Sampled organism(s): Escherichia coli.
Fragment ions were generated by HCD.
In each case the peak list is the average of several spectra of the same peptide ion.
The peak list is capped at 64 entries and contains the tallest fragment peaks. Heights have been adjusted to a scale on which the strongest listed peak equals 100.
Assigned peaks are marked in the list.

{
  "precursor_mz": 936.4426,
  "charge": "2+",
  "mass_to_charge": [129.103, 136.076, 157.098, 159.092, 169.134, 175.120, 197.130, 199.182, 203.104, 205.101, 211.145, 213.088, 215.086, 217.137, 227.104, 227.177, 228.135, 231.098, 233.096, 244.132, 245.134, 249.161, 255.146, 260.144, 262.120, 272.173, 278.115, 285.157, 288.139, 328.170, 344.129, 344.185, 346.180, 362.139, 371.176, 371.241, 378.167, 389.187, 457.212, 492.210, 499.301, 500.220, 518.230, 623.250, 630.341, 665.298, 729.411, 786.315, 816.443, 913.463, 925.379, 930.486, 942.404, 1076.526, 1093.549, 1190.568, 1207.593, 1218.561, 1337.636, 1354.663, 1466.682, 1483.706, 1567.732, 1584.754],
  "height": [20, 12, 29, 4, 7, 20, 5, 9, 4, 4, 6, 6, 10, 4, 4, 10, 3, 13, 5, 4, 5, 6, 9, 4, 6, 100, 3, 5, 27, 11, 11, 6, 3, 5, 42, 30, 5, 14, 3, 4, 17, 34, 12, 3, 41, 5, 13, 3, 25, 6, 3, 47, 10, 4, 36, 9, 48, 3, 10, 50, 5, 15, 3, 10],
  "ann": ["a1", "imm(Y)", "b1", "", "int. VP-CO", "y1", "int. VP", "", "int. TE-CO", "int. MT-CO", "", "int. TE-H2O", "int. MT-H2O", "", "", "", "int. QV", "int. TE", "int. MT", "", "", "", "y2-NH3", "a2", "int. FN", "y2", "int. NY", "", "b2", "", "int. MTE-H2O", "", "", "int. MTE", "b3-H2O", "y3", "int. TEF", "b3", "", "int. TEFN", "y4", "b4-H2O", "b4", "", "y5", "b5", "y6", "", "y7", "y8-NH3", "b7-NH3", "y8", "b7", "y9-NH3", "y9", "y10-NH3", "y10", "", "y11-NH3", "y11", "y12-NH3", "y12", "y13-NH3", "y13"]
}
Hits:
* (+43.01)-LMTEFNYNSVMQVPR (confidence 99%)
Elemental formula: C81H126N22O25S2 | Matched intensity: 90% | Bonds covered: 14 of 14 | Source protein: Large ribosomal subunit protein uL5 (rplE, P62399) | Location: 16-30 | Protein's organism: Escherichia coli | Order not shown by the fragments: none